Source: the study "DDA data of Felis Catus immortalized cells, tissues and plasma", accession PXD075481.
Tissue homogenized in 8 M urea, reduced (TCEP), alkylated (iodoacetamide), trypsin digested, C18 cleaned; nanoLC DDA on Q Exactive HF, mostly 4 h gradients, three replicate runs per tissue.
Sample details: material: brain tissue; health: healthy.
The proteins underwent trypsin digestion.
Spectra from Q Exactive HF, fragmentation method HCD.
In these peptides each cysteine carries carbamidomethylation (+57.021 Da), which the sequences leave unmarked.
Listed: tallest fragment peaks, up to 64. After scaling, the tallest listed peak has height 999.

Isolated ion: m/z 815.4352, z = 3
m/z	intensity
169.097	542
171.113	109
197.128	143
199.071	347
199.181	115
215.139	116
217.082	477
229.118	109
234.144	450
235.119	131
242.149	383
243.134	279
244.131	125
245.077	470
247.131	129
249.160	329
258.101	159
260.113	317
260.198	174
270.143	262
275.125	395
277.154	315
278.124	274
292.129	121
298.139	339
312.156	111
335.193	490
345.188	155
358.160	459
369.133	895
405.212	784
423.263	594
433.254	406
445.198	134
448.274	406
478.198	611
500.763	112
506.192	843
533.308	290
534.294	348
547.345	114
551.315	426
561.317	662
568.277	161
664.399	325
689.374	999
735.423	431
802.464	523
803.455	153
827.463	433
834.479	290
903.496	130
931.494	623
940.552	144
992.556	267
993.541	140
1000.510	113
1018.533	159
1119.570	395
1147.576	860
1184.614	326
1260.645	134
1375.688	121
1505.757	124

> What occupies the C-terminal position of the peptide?
Residue: lysine (K).

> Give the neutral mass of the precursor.
Multiplying (m/z − 1.00728) by 3 gives a neutral mass of 2443.284 Da.

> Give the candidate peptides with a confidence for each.
1) RYLQQLESEIDELYIQYIK	very strong, 99%

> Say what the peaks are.
* 260.198 = y2
* 345.188 = b5++
* 358.160 = int(EID)
* 405.212 = int(YLQ)
* 423.263 = y3
* 433.254 = b3
* 500.763 = b8-H2O++
* 533.308 = y4-H2O
* 534.294 = y4-NH3
* 551.315 = y4
* 561.317 = b4
* 568.277 = int(YIQY)
* 664.399 = y5
* 689.374 = b5
* 802.464 = b6
* 827.463 = y6
* 931.494 = b7
* 940.552 = y7
* 1000.510 = b8-H2O
* 1018.533 = b8
* 1147.576 = b9
* 1184.614 = y9
* 1260.645 = b10
* 1375.688 = b11